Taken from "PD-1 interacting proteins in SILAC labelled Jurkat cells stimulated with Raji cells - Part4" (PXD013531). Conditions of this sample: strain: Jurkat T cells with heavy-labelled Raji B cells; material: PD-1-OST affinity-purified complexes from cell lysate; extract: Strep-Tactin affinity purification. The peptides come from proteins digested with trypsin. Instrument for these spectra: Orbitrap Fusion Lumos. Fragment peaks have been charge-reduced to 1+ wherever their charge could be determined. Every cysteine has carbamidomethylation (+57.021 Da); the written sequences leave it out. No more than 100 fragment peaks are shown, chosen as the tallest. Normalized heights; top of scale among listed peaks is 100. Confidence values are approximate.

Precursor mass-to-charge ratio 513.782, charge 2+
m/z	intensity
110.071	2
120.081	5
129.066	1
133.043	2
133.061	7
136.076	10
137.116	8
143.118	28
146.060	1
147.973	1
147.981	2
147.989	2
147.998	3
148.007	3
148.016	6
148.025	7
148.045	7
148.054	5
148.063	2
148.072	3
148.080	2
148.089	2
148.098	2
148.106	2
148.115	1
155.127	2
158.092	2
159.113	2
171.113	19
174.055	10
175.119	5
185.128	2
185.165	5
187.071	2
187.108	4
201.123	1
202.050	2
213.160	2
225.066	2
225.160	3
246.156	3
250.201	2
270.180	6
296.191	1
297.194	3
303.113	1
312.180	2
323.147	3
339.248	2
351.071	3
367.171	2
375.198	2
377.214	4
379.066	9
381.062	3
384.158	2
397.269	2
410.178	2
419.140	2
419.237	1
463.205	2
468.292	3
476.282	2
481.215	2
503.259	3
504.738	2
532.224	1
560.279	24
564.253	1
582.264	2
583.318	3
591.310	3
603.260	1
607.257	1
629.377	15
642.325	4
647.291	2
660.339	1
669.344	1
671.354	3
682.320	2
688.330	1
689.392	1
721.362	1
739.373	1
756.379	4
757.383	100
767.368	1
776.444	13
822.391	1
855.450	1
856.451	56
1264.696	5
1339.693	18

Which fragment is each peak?
y1-H2O	137.116
a2	143.118
y1	155.127
VS-CO internal	159.113
b2	171.113
LA internal	185.128
LV-CO internal	185.165
VS internal	187.108
LV internal	213.160
b3	270.180
y3	339.248
SSDE internal	419.140
y4	468.292
y5	583.318
y7-H2O	739.373
y7	757.383
y8	856.451

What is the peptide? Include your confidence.
GLVSSDELAK(+8.01), probability 99%

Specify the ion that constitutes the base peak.
m/z 757.383 is due to y7, that is, the last 7 residues (SSDELAK), charge 1+.